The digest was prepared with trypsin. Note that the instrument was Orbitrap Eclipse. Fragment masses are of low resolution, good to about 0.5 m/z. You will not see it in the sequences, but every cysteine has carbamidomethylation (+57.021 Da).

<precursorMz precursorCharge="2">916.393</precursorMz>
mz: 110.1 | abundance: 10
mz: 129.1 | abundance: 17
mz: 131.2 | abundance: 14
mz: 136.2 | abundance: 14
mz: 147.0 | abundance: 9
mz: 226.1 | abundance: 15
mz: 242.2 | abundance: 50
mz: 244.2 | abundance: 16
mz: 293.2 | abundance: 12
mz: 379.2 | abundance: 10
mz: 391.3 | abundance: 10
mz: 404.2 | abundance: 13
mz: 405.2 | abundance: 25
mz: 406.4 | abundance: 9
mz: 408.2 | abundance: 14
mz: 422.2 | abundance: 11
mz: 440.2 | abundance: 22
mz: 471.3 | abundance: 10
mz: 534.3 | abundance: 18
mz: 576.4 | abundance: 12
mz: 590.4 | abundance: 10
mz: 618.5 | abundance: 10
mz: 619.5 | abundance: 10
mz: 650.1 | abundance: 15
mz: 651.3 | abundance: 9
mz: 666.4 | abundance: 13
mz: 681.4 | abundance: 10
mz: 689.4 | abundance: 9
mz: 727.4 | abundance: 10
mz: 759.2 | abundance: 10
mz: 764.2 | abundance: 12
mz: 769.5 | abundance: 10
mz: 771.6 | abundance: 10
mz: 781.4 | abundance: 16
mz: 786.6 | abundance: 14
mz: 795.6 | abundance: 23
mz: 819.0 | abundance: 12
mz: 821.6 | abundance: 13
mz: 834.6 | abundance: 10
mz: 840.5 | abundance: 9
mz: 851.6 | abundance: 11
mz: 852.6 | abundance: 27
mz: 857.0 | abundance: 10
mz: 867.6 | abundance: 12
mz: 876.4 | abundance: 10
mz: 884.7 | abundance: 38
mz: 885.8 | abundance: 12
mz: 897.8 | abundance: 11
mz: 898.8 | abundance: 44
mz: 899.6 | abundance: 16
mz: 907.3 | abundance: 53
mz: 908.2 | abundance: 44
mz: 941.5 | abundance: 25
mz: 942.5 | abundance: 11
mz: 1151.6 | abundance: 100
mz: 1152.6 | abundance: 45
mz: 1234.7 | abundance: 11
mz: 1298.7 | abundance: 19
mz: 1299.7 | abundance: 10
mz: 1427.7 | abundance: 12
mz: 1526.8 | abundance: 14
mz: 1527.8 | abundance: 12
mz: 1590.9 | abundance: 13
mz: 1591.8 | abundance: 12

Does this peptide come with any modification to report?
Yes (oxidation on M5).

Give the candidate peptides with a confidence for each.
IQYEM[Oxidation]PLCDEESSSK
Confidence: 99%

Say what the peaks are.
y10 1151.6, prec-H2O^2+ 907.3, b2 242.2, y10 isotope 1152.6, y8 941.5, b3 405.2, y11 1298.7, b4 534.3, y1-H2O 129.1, y7 781.4, y11^2+ 650.1, imm. Y 136.2, y4 408.2, y6 666.4, y13 1590.9, y12 1427.7, y13 isotope 1591.8, y10^2+ 576.4, y8 isotope 942.5, y11 isotope 1299.7, y4-NH3 or y7^2+ 391.3, y8^2+ 471.3, b5 681.4, b3 isotope 406.4, y1 147.0

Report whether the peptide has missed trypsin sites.
No.

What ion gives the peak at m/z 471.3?
m/z 471.3 represents y8^2+, namely the last 8 residues (CDEESSSK), charge 2+.